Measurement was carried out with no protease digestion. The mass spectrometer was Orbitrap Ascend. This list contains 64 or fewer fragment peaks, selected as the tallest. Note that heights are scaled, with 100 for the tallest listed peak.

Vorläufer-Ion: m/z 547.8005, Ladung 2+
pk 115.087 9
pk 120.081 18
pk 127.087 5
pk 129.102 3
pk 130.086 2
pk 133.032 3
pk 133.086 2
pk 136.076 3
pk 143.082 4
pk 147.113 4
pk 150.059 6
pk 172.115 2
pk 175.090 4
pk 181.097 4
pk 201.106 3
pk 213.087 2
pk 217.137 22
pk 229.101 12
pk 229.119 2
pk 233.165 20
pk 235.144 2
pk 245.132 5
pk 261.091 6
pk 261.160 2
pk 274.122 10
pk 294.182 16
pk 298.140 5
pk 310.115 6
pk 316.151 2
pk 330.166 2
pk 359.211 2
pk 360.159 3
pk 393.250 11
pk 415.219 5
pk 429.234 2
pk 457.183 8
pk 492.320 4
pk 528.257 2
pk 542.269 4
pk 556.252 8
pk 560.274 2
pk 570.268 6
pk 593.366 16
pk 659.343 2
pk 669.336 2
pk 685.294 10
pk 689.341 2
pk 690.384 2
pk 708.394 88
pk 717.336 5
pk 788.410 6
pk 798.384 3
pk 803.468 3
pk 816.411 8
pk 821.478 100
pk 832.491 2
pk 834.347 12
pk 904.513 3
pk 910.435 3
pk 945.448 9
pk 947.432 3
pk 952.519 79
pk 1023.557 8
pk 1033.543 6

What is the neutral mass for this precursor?
From (m/z − 1.00728) × 2 we get 1093.586 Da.

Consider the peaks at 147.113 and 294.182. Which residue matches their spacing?
They sit 147.069 apart, and that matches phenylalanine (F) (residue mass 147.068).

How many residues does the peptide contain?
10 residues in total.

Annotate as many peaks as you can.
147.113,y1 +K
294.182,y2 +F
393.250,y3 +V
492.320,y4 +V
593.366,y5 +T
708.394,y6 +D
821.478,y7 +L
952.519,y8 +M
1023.557,y9 +A
143.082,b2 +AA
274.122,b3 +M
129.102,y1-H2O
130.086,y1-NH3
690.384,y6-H2O
803.468,y7-H2O
115.087,a2
217.137,int ML-CO
229.119,int LD
245.132,int ML
298.140,int DTV-H2O
316.151,int DTV
330.166,int LDT
360.159,int MLD
415.219,int DTVV
429.234,int LDTV
120.081,immonium F

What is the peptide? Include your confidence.
AAMLDTVVFK (high)
Likely co-fragmented peptide: FIDGHFVEM/2 at m/z 547.75, with y1 150.059, b2 261.160, b5 570.268, b6 717.336, y7 834.347, b8 945.448, y8 947.432